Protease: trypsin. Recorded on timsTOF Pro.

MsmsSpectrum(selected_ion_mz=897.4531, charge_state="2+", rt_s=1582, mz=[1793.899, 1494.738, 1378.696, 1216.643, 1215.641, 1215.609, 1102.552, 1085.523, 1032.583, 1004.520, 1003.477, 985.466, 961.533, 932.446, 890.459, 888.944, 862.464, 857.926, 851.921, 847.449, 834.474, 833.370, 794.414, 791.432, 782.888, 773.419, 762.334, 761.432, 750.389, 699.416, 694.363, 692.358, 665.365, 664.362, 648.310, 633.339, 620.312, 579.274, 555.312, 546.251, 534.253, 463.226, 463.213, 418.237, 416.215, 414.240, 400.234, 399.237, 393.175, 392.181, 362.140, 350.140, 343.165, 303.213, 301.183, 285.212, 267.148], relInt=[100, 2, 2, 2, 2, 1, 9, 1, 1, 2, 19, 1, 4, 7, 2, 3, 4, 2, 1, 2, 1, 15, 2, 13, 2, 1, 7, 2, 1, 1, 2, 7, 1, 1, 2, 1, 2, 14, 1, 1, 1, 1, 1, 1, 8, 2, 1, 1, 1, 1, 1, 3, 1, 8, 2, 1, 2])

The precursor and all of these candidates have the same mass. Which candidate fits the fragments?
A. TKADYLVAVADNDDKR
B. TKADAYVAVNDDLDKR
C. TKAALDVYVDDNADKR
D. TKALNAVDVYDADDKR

Result: A, TKADYLVAVADNDDKR. The b and y ion matches total 18 for A, 6 for B, 9 for C and 4 for D.

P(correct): 99%
Matched peaks: y2 (303.213) | y3 (418.237) | y6 (762.334) | y7 (833.370) | y8 (932.446) | y9 (1003.477) | y10 (1102.552) | y11 (1215.641) | y12 (1378.696) | y14++ (782.888) | b3 (301.183) | b4 (416.215) | b5 (579.274) | b6 (692.358) | b7 (791.432) | b8 (862.464) | b9 (961.533) | b10 (1032.583) | y3-H2O (400.234) | y9-H2O (985.466) | y10-NH3 (1085.523) | b7-H2O (773.419) | a6 (664.362) | a8 (834.474) | p-NH3++ (888.944) | p (1793.899) | DYL internal (392.181) | y11 iso1 (1216.643)